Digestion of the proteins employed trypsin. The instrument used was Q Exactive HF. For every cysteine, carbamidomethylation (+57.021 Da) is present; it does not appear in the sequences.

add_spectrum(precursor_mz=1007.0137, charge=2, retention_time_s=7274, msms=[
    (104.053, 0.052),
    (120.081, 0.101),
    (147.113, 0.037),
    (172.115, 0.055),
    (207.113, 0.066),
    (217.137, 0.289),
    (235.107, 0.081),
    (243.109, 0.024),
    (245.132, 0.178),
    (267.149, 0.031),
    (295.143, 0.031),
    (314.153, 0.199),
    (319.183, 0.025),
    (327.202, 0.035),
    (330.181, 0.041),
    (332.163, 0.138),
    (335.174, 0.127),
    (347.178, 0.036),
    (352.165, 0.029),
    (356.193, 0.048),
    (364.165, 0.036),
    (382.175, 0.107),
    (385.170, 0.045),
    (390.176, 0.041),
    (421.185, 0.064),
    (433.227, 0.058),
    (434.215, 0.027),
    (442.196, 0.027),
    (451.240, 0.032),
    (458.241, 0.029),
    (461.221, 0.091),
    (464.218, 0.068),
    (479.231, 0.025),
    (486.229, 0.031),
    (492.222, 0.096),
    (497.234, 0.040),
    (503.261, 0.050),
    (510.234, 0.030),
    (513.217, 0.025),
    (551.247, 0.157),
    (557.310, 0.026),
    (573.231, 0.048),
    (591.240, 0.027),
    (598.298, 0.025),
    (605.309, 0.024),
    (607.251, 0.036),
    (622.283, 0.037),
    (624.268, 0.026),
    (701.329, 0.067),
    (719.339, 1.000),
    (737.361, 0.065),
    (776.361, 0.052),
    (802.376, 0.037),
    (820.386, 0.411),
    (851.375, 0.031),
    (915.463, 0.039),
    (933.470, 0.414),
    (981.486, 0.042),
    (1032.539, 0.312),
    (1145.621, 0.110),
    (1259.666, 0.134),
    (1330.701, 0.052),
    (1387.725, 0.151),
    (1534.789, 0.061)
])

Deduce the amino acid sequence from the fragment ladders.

The neutral mass of the precursor (m/z 1007.0137, 2+) is 2012.013 Da.

y-ion ladder, read starting at the C-terminus, from H2O plus a proton (19.018):
y1 147.113: +128.095 = K
y3 335.174: +188.061 = a gap that may be G + M, or S + T (this step gives no order)
y4 464.218: +129.044 = E
y5 551.247: +87.029 = S
y6 622.283: +71.036 = A
y7 719.339: +97.056 = P
y8 820.386: +101.047 = T
y9 933.470: +113.084 = L/I
y10 1032.539: +99.069 = V
y11 1145.621: +113.082 = L/I
y12 1259.666: +114.045 = N
y13 1330.701: +71.035 = A
y14 1387.725: +57.024 = G
y15 1534.789: +147.064 = F
Delta (MH+ - last y): 478.23 = a stretch that the mass alone does not identify

b ladder from the N-terminus, baseline proton = 1.007:
b2 245.132: +244.125 = a gap that may be F + P, or L/I + M (this step gives no order)
b3 332.163: +87.031 = S
b4 479.231: +147.068 = F
b(n) 981.486: +502.255 = a stretch that the mass alone does not identify

Sequence with mass gaps: [244.125]SFFGANLVLTPASE[188.061]K. L stands for leucine or isoleucine, which have the same mass.

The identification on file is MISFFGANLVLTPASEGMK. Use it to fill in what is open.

244.125: MI, 244.125 by calculation
188.061: GM, 188.062 by calculation
Calculated mass 2012.011 Da; observed 2012.013 Da.

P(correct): 0.99
Assigned peaks: 719.339 y(7) | 933.470 y(9) | 820.386 y(8) | 1032.539 y(10) | 217.137 a(2) | 314.153 b(3)-H2O | 245.132 b(2) | 551.247 y(5) | 1387.725 y(14) | 332.163 b(3) | 1259.666 y(12) | 335.174 y(3) | 1145.621 y(11) | 382.175 internal-SFF | 120.081 imm F | 461.221 b(4)-H2O | 235.107 internal-SF | 464.218 y(4) | 701.329 y(7)-H2O | 207.113 internal-SF-CO | 1534.789 y(15) | 104.053 imm M | 1330.701 y(13) | 356.193 internal-GANL | 573.231 internal-PASEGM | 385.170 internal-PASE | 981.486 b(9) | 390.176 internal-FGAN | 915.463 y(9)-H2O | 622.283 y(6) | 147.113 y(1) | 802.376 y(8)-H2O | 364.165 internal-SFF-H2O | 327.202 internal-NLV | 451.240 a(4) | 295.143 internal-FF | 851.375 b(8)-NH3 | 267.149 internal-FF-CO | 352.165 internal-FFG | 442.196 internal-PASEG | 479.231 b(4) | 243.109 internal-GAN